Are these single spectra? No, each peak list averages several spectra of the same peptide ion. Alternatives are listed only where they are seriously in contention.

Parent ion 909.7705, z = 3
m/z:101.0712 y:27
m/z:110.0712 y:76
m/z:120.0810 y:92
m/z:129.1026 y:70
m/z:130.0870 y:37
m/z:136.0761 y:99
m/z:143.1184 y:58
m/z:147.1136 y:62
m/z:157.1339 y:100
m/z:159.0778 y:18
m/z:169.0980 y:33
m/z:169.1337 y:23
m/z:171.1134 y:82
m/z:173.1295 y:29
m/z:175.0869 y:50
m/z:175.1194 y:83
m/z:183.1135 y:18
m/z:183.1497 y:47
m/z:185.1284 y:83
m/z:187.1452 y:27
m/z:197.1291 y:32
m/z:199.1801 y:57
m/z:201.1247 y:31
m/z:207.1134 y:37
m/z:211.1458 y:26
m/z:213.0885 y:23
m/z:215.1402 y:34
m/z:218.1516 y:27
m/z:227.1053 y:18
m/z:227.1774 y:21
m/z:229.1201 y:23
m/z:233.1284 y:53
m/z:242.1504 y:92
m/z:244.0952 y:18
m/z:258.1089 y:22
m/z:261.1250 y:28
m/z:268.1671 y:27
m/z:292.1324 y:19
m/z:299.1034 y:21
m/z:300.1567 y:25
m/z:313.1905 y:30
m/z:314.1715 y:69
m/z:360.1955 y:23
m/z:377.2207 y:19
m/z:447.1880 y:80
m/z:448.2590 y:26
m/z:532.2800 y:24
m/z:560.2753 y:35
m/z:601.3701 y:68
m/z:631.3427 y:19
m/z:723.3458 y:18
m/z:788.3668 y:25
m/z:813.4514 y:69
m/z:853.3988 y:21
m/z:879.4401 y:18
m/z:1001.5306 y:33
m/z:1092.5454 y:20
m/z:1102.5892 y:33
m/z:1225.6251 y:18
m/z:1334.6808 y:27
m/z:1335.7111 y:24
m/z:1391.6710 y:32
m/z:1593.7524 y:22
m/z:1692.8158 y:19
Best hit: GLAYAPYADLVWC[Carbamidomethyl]E[Oxidation]TSTPDLELAR (strong, 90%)
Chemical formula: C122H183N29O40S | Calculated mass: 2726.2898 Da | Share of listed intensity explained: 35% | Bonds covered: 9 of 23 | Protein: Isocitrate lyase (aceA, P0A9G6) | Protein positions: 276-299 | Taxon: Escherichia coli | Order not fixed by the main ion series: G1-L2, Y4-L10, W12-E14, S16-T17, P18-D19, L20-A23
Interpreted peaks: imm. Y at 136.08, a2 at 143.12, b2 at 171.11, y1 at 175.12, b3 at 242.15, internal ADL at 300.16, internal ELA at 314.17, internal PYAD at 447.19, internal PYADL at 560.28, y5 at 601.37, y13-H2O++ at 788.37, y7 at 813.45, y9 at 1001.53, y10 at 1102.59, y13 at 1593.75, y14 at 1692.82

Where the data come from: Taxonomy: Escherichia coli. Precursors were fragmented using HCD.